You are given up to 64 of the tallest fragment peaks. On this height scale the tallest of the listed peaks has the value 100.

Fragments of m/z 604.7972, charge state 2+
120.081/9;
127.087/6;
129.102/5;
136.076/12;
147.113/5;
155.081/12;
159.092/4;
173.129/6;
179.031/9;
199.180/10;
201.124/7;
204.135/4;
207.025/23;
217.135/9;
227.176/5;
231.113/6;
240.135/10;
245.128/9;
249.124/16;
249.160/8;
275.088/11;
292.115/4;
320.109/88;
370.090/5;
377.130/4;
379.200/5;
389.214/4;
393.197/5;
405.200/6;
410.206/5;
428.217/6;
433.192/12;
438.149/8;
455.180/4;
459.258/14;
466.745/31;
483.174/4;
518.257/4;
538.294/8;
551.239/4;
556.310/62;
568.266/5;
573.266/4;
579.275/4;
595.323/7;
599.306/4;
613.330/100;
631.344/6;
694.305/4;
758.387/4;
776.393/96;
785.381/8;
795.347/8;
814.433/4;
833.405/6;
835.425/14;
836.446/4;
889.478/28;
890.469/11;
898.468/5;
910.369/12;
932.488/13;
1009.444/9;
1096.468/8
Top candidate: GC(+45.99)LLYGPPGTGK
Chance of being right: 0.99
Chemical formula: C53H85N13O15S2 | Theoretical neutral mass: 1207.5730 Da | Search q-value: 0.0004 | Protein: 26S proteasome regulatory subunit 10B (Psmc6, A6KDZ6) | Location: 183-194 | Taxon: Rattus norvegicus | Measured neutral mass: 1207.580 Da | Stretches of unproven order: G1-C2, P8-T10
What each peak is:
| m/z | ion |
|---|---|
| 127.087 | GP-CO internal |
| 129.102 | y1-H2O |
| 136.076 | imm(Y) |
| 147.113 | y1 |
| 155.081 | GP internal |
| 179.031 | a2 |
| 199.180 | LL-CO internal |
| 204.135 | y2 |
| 207.025 | b2 |
| 227.176 | LL internal |
| 292.115 | a3 |
| 320.109 | b3 |
| 405.200 | a4 |
| 410.206 | PPGTG internal |
| 433.192 | b4 |
| 459.258 | y5 |
| 538.294 | y6-H2O |
| 556.310 | y6 |
| 595.323 | y7-H2O |
| 613.330 | y7 |
| 758.387 | y8-H2O |
| 776.393 | y8 |
| 889.478 | y9 |

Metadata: The sample material stems from Rattus norvegicus. Recorded for this sample: strain: BXH6 recombinant inbred; material: liver; genotype: Tuft1 nonsense mutant. Digested with trypsin. Precursors were fragmented using HCD; instrument: Orbitrap Exploris 480.